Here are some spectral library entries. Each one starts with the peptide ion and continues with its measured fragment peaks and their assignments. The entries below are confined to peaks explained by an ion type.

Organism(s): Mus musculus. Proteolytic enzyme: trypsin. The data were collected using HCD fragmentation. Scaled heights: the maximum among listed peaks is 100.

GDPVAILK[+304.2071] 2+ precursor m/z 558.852
BEGIN PEAKS
• 157.134 — 4 = AI-CO internal
• 169.134 — 44 = PV-CO internal
• 185.129 — 3 = AI internal
• 197.129 — 26 = PV internal
• 268.166 — 31 = PVA internal
• 270.109 — 19 = b3
• 305.215 — 5 = intact tag
• 341.182 — 8 = a4
• 369.177 — 7 = b4
• 381.250 — 11 = PVAI internal
• 412.220 — 3 = a5
• 440.214 — 38 = b5
• 451.321 — 82 = y1
• 472.827 — 5 = y6^2
• 553.299 — 23 = b6
• 564.405 — 100 = y2
• 666.382 — 5 = b7
• 677.489 — 55 = y3
• 748.526 — 62 = y4
• 847.595 — 5 = y5
END PEAKS
Posterior probability: 99%

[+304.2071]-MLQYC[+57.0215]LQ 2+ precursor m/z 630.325
BEGIN PEAKS
• 136.076 — 44 = Imm-Y
• 147.076 — 57 = y1
• 243.134 — 4 = y2-NH3
• 246.127 — 14 = C[+57.0215]L-CO internal
• 260.161 — 28 = y2
• 274.122 — 7 = C[+57.0215]L internal
• 305.214 — 5 = intact tag
• 324.101 — 6 = YC[+57.0215] internal
• 408.260 — 4 = a1
• 436.255 — 36 = b1
• 549.339 — 42 = b2
• 649.403 — 7 = a3
• 677.398 — 100 = b3
• 812.465 — 11 = a4
• 840.461 — 52 = b4
• 972.496 — 17 = a5
• 1000.491 — 47 = b5
• 1085.577 — 5 = a6
• 1113.574 — 11 = b6
END PEAKS
Posterior probability: 99%